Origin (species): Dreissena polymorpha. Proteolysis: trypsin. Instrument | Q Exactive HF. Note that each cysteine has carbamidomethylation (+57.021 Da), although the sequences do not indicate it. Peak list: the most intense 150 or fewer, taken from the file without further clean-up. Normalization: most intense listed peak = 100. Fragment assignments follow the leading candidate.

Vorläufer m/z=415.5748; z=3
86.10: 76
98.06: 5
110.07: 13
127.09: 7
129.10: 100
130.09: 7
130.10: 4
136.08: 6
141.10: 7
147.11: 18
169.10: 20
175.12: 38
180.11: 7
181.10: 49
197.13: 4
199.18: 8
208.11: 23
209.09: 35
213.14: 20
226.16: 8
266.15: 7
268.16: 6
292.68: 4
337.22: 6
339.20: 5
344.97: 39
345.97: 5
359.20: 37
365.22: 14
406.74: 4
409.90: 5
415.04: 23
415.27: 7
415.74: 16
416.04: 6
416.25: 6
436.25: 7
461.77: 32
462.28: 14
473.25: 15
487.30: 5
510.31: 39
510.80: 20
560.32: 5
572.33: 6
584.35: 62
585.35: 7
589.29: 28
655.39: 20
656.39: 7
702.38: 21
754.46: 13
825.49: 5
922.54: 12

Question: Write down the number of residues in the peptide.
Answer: Residue count: 12.

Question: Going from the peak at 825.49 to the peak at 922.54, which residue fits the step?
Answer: A gap of 97.05 fits proline (P), residue mass 97.05.

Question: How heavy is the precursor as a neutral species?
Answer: The value is 1243.703 Da, the product of (m/z − 1.00728) and 3.

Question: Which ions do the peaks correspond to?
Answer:
175.12 y1 +R
359.20 y3 +PS
487.30 y4 +K
584.35 y5 +P
292.68 y5^2+
655.39 y6 +A
754.46 y7 +V
825.49 y8 +A
922.54 y9 +P
461.77 y9^2+
510.31 y10^2+ +P
208.11 b2-18
209.09 b2-17
473.25 b5-18
572.33 b6-18
409.90 precursor-17^3+
141.10 int. PA-28
169.10 int. PA
226.16 int. PK
266.15 int. PPA
268.16 int. PAV
339.20 int. PAVA
365.22 int. PPAV
436.25 int. PPAVA
462.28 y9^2+ M+1
510.80 y10^2+ M+1
585.35 y5 M+1
656.39 y6 M+1

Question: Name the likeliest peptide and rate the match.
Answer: QPPPAVAPKPSR [firm]

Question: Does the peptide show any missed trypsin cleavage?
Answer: None present.